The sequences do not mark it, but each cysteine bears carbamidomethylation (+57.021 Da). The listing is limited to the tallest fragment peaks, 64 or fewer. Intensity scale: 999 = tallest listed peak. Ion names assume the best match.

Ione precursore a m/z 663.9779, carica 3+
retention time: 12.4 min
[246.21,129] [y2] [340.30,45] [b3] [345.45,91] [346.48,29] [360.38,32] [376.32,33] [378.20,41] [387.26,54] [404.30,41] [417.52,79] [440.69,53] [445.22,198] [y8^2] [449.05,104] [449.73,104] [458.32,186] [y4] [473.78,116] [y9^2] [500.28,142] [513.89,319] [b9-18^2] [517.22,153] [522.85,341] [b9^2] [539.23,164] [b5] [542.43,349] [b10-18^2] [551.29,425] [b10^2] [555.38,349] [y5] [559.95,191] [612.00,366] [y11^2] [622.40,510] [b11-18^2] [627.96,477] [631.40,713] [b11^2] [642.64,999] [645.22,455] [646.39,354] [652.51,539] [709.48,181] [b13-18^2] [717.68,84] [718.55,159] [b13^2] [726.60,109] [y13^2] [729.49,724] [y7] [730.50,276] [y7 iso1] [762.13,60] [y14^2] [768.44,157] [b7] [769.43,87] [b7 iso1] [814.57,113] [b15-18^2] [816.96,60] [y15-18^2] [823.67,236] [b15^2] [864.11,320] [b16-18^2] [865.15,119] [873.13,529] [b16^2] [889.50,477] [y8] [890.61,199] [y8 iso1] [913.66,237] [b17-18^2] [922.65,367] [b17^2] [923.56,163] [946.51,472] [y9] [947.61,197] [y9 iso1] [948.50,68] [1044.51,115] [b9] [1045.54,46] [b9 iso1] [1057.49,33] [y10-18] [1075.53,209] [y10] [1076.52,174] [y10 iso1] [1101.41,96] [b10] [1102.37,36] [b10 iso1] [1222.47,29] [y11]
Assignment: AMHQAQTM[+15.9949]EGCSSPIVVK - 98%
PTMs: oxidation on M8 | Chemical formula: C81H136N24O28S3 | Calculated mass: 1988.9118 Da | Share of listed intensity explained: 69% | Bonds covered: 13 of 17 | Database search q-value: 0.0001 | Precursor neutral mass: 1988.912 Da | Order not fixed by the main ion series: A1-H3, Q6-T7

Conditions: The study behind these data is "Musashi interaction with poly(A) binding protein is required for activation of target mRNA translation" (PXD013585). The biological material was derived from Xenopus laevis. Conditions of this sample: material: oocytes; extract: glutathione pull-down, in-gel tryptic digest. Digestion enzyme: trypsin. Note that the instrument was LTQ Orbitrap Velos. Expect fragment mass errors of up to 0.5 m/z.